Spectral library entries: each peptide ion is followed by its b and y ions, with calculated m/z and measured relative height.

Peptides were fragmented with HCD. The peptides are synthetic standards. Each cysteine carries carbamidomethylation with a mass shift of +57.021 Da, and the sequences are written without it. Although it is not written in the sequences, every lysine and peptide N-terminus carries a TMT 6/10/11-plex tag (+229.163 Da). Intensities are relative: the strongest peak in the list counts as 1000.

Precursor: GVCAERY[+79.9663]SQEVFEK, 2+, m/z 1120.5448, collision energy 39
* 287.19,210 = b1
* 376.28,1000 = y1
* 386.26,200 = b2
* 505.32,330 = y2
* 546.29,200 = b3
* 617.33,100 = b4
* 652.39,480 = y3
* 745.32,140 = b10^2+
* 746.37,200 = b5
* 747.86,90 = y9^2+
* 751.46,270 = y4
* 794.86,90 = b11^2+
* 868.39,70 = b12^2+
* 880.50,100 = y5
* 927.92,100 = y12^2+
* 932.91,90 = b13^2+
* 1095.59,70 = y7
* 1489.63,70 = b10

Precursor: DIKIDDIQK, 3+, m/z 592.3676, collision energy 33
* 345.20,150 = b1
* 376.28,140 = y1
* 408.27,100 = b3^2+
* 458.28,30 = b2
* 464.82,100 = b4^2+
* 504.33,120 = y2
* 522.33,910 = b5^2+
* 579.84,1000 = b6^2+
* 617.42,330 = y3
* 636.38,70 = b7^2+
* 659.41,40 = y7^2+
* 700.41,60 = b8^2+
* 715.95,110 = y8^2+
* 732.45,200 = y4
* 847.47,30 = y5
* 960.56,20 = y6
* 1158.68,10 = b6

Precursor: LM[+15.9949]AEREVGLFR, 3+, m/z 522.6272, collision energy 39
* 175.12,1000 = y1
* 218.14,20 = y3^2+
* 322.19,170 = y2
* 343.25,380 = b1
* 423.74,30 = b5^2+
* 435.27,80 = y3
* 438.76,400 = y7^2+
* 488.26,20 = b6^2+
* 492.29,860 = y4
* 503.28,90 = y8^2+
* 537.79,370 = b7^2+
* 538.80,330 = y9^2+
* 561.33,90 = b3
* 566.31,300 = b8^2+
* 591.36,740 = y5
* 622.85,30 = b9^2+
* 690.37,50 = b4
* 720.40,530 = y6